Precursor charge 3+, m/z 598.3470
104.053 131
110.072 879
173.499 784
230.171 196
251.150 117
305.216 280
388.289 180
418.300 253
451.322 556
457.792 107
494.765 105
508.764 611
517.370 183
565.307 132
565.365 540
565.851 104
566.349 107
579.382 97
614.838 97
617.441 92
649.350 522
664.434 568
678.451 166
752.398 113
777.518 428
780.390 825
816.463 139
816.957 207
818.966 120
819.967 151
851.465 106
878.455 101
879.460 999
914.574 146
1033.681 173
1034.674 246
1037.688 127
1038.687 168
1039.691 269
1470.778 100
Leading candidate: (tmtpro)-SQEMVHLVNK(tmtpro)
Confidence: almost certain
Modifications: a TMTpro tag on the N-terminus and a TMTpro tag on K10; Molecular formula: C66[13C]14H135N17[15N]4O22S; Precursor error: +1.6 ppm; Matched intensity: 64%; Cleavages seen: 7 of 9; Protein match: CD44 antigen (Cd44, P15379); Protein's organism: Mus musculus; Precursor neutral mass: 1792.019 Da; Residues the ladder does not order: S1-E3
Peaks accounted for: 451.322 is y1 | 565.365 is y2 | 664.434 is y3 | 777.518 is y4 | 914.574 is y5 | 457.792 is y5^2 | 649.350 is b3 | 780.390 is b4 | 879.460 is b5 | 508.764 is b6^2 | 565.307 is b7^2 | 614.838 is b8^2 | 752.398 is a4 | 851.465 is a5 | 251.150 is internal HL | 104.053 is immonium M | 110.072 is immonium H | 305.216 is intact tag

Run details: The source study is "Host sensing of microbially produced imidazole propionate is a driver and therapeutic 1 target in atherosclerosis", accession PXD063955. The biological source of the sample is Mus musculus. The digestion used trypsin. MS2 spectra: HCD, acquired on Orbitrap Fusion.